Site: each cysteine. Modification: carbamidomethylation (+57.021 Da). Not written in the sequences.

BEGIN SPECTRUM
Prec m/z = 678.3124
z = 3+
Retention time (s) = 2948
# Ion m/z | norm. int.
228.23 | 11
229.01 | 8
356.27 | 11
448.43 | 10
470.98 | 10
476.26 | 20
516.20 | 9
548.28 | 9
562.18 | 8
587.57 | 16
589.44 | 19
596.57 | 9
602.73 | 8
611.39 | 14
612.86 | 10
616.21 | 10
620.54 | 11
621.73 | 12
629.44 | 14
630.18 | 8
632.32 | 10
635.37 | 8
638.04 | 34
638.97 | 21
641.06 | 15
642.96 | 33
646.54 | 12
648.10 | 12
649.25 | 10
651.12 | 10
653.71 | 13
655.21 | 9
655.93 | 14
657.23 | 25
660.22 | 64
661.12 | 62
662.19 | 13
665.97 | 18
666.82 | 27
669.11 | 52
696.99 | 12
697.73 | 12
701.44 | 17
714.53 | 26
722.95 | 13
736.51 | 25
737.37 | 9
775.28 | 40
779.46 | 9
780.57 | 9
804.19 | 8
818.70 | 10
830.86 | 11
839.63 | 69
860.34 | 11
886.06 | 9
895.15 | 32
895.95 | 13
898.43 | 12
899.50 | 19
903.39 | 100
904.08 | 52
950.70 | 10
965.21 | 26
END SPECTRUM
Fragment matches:
b2 228.23
b3 356.27
y4 476.26
y5 589.44
b5 632.32
y12^2 701.44
b12^2 722.95
y6 736.51
y6 13C 737.37
y13^2 775.28
b13^2 779.46
y14^2 839.63
y7 899.50
y15^2 903.39
Rank 1: NLQEFGDSDKYFIEDGR
Reliability: very strong, 99%
Mods: none; Chemical formula: C89H129N23O32; Backbone bonds with an ion: 8 of 16; Precursor neutral mass: 2031.915 Da; Order taken from the database: N1-L2, G6-K10, E14-R17

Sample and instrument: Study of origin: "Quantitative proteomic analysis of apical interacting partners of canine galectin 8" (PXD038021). The biological source of the sample is Canis lupus familiaris. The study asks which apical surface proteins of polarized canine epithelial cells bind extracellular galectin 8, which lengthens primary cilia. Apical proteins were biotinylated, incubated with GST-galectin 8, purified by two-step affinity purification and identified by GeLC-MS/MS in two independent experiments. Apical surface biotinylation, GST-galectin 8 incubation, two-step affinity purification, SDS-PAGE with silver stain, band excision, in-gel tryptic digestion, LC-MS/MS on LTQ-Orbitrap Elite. Digestion was done with trypsin. Precursors were fragmented using CID; instrument: LTQ Orbitrap Elite. The fragment scans are low resolution (about ±0.5 m/z).